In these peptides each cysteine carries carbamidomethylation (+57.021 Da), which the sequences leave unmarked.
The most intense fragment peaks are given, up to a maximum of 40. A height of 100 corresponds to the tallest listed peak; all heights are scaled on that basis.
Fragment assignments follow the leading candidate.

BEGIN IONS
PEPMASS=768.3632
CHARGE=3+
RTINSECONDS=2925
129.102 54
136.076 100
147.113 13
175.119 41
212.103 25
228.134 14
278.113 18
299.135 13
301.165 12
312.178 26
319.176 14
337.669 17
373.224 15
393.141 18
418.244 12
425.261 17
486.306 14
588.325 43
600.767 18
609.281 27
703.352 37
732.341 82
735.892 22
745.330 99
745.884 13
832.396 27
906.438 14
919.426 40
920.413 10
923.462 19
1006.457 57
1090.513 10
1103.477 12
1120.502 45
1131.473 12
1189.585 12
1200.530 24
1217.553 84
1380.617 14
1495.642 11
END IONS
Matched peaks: 136.076 is imm(Y), 1217.553 is y(10), 1006.457 is y(8), 1120.502 is y(9), 588.325 is y(4), 175.119 is y(1), 919.426 is y(7), 703.352 is y(5), 609.281 is y(10)^2+, 832.396 is y(6), 312.178 is y(2), 212.103 is int PN, 1200.530 is y(10)-17, 923.462 is b(7), 600.767 is y(10)-17^2+, 393.141 is int NYD, 278.113 is int NY, 425.261 is y(3), 1380.617 is y(11), 906.438 is b(7)-17, 319.176 is b(2), 228.134 is int IN, 299.135 is int PNS, 301.165 is b(2)-18, 1103.477 is y(9)-17, 418.244 is b(3), 1495.642 is y(12)
Top candidate: (carb)-KFVINYDYPNSSEDYIHR
Conf.: very strong
Other possibilities: -
Modifications: carbamylation on the N-terminus
Molecular formula: C104H147N27O33
Precursor error: +1.0 ppm
Matched intensity: 68%
Bonds covered: 14 of 17
Protein match: Probable ATP-dependent RNA helicase DDX5 (DDX5, P17844)
Location: 411-428
Taxon: Homo sapiens
Precursor neutral mass: 2302.068 Da

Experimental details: Biological source: Homo sapiens. Experimental condition: clinical group: histologically normal; time: adult; material: natural killer cells; extract: basic reversed-phase peptide fractionation; method: basic reversed-phase fractionation, LTQ Orbitrap Elite; fraction: 09. Ions fragmented via HCD.